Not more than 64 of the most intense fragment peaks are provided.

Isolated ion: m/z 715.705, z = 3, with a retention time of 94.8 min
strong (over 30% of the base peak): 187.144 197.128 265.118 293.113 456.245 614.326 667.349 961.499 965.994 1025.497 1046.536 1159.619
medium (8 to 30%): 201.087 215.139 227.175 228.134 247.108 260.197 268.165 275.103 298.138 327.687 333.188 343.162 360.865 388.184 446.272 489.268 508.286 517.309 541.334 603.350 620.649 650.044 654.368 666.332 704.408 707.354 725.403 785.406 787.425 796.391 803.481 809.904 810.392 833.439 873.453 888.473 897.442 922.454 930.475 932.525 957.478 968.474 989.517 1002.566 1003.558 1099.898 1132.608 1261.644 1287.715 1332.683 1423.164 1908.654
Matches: {"ITANGDTANKIGTYAHAISAR": 0.99}
Modifications: none; Molecular formula: C91H149N29O31; Calculated mass: 2144.0974 Da; Share of listed intensity explained: 39%; Backbone bonds with an ion: 14 of 20; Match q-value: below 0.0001; Protein match: Methylthioribose-1-phosphate isomerase (mtnA, Q8KBH1); Protein positions: 247-267; Taxon: Chlorobaculum tepidum; Measured neutral mass: 2144.093 Da
Peaks accounted for:
  1046.536 y10
  1159.619 y11
  197.128 b2-H2O
  187.144 a2
  965.994 y19 2+
  517.309 y5
  873.453 y17 2+
  654.368 y6
  215.139 b2
  446.272 y4
  725.403 y7
  930.475 y18 2+
  957.478 y19-NH3 2+
  268.165 b3-H2O
  888.473 y8
  968.474 b10-H2O
  327.687 y6 2+
  333.188 y3
  787.425 y15 2+
  989.517 y9
  620.649 y18 3+
  1287.715 y12

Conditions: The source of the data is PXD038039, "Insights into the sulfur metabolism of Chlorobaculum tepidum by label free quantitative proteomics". The biological material was derived from Chlorobaculum tepidum TLS. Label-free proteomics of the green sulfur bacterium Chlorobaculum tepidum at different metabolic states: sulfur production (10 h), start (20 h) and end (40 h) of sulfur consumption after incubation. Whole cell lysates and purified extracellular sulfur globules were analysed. Conditions of this sample: material: whole cell lysate; time: 40 hours post incubation. The digesting enzyme was trypsin. MS2 fragmentation method: HCD.